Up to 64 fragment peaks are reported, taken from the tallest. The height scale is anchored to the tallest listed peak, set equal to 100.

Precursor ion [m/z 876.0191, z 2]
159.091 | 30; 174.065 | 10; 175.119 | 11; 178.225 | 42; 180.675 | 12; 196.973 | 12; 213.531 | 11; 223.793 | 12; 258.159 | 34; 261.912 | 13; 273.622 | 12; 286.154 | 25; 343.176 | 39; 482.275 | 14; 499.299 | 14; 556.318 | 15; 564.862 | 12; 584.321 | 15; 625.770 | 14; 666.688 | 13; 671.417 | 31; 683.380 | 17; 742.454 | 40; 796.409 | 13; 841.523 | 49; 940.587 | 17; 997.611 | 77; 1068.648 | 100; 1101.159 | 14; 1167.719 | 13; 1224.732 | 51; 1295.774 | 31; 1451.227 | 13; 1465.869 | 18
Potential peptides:
1) WVGLAGVAGVVAGGVLVAR	almost certain
Mods: none | Formula: C81H135N23O20 | Error: -1.0 ppm | Protein match: Uncharacterized protein (MSMEG_5212, A0R2S0) | Observed mass: 1750.024 Da | Order not shown by the fragments: W1-V2, G13-A18
Assigned peaks:
mz,ion
175.12,y1
671.42,y7
742.45,y8
841.52,y9
940.59,y10
997.61,y11
1068.65,y12
1167.72,y13
1224.73,y14
1295.77,y15
1465.87,y17
286.15,b2
343.18,b3
584.32,b6
683.38,b7
258.16,a2
556.32,a6
159.09,immonium W

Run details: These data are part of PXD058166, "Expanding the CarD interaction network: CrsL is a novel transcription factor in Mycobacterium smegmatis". The biological material was derived from Mycolicibacterium smegmatis. Sample conditions: material: cells; genotype: ApeB-FLAG; treatment: anhydrotetracycline induction; dose: 10 ng/mL anhydrotetracycline; time: stationary phase (24 h); medium: Middlebrook 7H9 with 0.2% glycerol and 0.05% Tween 80; extract: anti-FLAG immunoprecipitation eluate. Proteins were subjected to digestion with trypsin. Recorded with HCD fragmentation (instrument: Orbitrap Fusion Lumos).